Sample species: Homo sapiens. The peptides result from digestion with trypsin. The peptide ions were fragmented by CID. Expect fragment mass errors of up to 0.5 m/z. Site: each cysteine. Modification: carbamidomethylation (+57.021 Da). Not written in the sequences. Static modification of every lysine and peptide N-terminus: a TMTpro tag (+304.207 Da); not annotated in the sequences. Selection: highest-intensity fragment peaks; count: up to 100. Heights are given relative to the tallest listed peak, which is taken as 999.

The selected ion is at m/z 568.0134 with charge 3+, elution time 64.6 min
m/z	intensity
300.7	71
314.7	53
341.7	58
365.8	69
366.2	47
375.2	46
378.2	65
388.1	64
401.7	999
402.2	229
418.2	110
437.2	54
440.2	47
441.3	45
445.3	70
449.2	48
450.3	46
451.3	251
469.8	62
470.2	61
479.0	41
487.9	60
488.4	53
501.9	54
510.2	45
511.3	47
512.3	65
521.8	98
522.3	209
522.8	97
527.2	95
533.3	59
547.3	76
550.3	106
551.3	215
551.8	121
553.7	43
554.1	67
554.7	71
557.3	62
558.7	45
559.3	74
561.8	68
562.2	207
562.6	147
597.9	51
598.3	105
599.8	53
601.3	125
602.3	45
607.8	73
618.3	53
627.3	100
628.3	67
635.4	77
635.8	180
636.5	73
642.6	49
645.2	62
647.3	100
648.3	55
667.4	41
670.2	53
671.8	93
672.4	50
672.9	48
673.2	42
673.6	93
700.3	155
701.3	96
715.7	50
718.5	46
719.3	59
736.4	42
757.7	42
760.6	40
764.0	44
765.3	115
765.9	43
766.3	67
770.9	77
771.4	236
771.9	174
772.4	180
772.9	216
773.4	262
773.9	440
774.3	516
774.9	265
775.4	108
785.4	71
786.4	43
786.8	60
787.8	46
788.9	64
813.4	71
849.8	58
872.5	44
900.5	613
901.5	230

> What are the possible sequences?
LRLDSIVIQQGR [99%]

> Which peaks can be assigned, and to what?
401.7 [b4++], 900.5 [y8], 901.5 [y8 isotope], 551.3 [b7++], 562.2 [precursor-H2O+++], 700.3 [y6], 601.3 [y5], 418.2 [b1], 671.8 [b9++], 813.4 [y7], 602.3 [y5 isotope]

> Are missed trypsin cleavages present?
After R2; 1 in total.

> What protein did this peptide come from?
SWI/SNF-related matrix-associated actin-dependent regulator of chromatin subfamily A member 5 (SMARCA5, O60264), residues 625 to 636; number of other genes with the same peptide: 1.

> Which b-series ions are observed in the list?
b1, b4, b7 and b9.

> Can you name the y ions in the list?
y5, y6, y7 and y8.